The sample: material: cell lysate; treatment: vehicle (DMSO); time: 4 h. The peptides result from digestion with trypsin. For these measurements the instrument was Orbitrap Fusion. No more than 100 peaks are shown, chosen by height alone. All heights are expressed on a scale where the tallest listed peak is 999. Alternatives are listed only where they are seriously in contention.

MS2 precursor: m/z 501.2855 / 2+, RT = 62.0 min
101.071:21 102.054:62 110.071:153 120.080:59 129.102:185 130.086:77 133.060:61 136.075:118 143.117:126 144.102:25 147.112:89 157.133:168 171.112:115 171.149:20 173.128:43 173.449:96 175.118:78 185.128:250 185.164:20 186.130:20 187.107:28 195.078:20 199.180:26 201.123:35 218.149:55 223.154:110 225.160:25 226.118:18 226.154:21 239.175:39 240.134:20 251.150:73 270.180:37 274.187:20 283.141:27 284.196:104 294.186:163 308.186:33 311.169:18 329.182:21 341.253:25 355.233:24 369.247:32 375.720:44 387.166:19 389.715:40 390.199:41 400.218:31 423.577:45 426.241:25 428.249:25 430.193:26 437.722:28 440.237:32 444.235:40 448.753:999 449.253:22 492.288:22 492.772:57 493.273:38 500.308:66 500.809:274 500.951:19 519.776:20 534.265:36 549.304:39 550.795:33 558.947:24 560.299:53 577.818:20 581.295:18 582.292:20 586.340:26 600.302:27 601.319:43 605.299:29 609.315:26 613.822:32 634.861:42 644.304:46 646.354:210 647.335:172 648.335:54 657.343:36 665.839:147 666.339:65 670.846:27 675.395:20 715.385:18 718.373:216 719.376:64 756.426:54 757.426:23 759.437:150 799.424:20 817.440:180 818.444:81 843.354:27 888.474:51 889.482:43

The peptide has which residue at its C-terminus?
K, that is, lysine.

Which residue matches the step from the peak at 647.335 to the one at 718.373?
gap=71.038; residue=alanine (A); residue mass=71.037

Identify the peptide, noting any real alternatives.
#1 IAVASGLGN(deam)AK, probability 99%

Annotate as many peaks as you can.
ion	m/z
b2	185.128
y8	718.373
y1-H2O	129.102
y9	817.440
y7	647.335
a2	157.133
b3	284.196
y1	147.112
y9 isotope	818.444
y1-NH3	130.086
y8 isotope	719.376
prec-NH3++	492.772
y2	218.149
y7 isotope	648.335
y6	560.299
y10	888.474
y10 isotope	889.482
y4	390.199
prec-NH3++ isotope	493.273
y2-NH3	201.123
y9-H2O++	400.218
b4	355.233
internal-AVAS	329.182
y9-H2O	799.424
b2 isotope	186.130

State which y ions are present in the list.
y1, y2, y4, y6, y7, y8, y9 and y10.